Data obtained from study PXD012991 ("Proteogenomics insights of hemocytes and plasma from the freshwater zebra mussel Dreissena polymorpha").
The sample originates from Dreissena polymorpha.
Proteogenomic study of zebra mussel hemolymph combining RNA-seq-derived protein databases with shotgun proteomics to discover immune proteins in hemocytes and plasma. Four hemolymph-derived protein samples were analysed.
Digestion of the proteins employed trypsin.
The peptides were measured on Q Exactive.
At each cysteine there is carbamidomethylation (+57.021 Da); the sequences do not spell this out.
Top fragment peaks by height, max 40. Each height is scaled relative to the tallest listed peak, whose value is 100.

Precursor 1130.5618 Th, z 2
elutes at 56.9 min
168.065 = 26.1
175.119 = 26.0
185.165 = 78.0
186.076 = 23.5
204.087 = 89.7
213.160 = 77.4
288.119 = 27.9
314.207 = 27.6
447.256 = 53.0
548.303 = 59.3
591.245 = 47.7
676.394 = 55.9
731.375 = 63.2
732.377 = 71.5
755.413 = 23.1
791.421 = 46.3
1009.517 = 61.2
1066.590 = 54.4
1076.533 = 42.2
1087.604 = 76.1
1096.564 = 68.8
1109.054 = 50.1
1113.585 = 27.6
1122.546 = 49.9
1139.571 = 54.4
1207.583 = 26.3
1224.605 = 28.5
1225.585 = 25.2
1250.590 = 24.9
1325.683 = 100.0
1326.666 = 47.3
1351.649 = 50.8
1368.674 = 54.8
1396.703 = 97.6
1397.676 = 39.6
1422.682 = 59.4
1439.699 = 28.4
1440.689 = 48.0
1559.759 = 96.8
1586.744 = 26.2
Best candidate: no confident match